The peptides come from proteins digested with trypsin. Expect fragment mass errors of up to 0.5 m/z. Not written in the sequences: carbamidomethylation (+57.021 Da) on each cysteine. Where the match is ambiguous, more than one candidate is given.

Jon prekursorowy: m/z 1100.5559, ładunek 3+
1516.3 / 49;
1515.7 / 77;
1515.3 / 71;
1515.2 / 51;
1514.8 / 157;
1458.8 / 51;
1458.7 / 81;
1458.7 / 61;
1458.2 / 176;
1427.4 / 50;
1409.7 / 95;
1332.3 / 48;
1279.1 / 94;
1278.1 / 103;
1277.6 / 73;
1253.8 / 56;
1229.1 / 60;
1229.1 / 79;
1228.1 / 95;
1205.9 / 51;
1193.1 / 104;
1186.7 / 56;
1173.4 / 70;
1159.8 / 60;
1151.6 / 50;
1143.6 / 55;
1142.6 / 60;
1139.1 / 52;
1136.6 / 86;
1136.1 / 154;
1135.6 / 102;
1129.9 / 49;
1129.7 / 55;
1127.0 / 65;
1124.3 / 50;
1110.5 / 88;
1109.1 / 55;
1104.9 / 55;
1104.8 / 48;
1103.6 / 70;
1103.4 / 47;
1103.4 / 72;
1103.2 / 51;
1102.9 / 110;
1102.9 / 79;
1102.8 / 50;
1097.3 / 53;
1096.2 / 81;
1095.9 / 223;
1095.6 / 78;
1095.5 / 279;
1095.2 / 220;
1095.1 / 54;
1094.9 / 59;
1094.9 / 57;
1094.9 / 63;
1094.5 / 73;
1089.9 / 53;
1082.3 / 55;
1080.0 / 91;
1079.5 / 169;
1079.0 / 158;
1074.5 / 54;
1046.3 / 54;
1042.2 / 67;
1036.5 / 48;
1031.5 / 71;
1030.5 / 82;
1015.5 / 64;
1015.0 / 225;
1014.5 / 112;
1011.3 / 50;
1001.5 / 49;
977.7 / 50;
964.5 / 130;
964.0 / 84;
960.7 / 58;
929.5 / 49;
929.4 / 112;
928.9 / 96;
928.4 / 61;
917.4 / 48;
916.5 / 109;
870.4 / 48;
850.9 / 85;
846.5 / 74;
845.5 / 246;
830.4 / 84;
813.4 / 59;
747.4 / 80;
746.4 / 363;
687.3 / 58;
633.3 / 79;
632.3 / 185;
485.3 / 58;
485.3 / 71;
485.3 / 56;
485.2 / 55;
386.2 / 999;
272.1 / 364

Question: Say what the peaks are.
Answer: 386.2: y3 +NPR, 485.3: y4 +V, 632.3: y5 +F, 746.4: y6 +N, 845.5: y7 +V, 916.5: y8 +A, 1030.5: y9 +N, 687.3: y12^2 +TEI, 1142.6: b11, 850.9: b17^2, 928.9: b19^2 +GV, 964.5: b20^2 +A, 1015.0: b21^2 +T, 1079.0: b22^2 +E, 1136.1: b23^2 +I, 1193.1: b24^2 +N, 1228.1: b25^2 +A, 1277.6: b26^2 +V, 272.1: y2 or b3, 1514.8: y29^2 or b30^2, 633.3: y5 M+1, 747.4: y6 M+1, 846.5: y7 M+1, 917.4: y8 M+1

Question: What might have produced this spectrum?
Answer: {"AAEYMTHAPLGSLNSVGGVATEINAVNFVNPR": 0.99}

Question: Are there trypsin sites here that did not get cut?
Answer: None present.

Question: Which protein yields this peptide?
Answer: Photosystem II CP43 reaction center protein (psbC, P05700), residues 380 to 411.

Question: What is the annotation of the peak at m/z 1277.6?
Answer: The peak at m/z 1277.6 comes from b26^2, that is, the first 26 residues (AAEYMTHAPLGSLNSVGGVATEINAV), charge 2+.

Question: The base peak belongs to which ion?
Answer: It is y3 at m/z 386.2: the last 3 residues (NPR), charge 1+.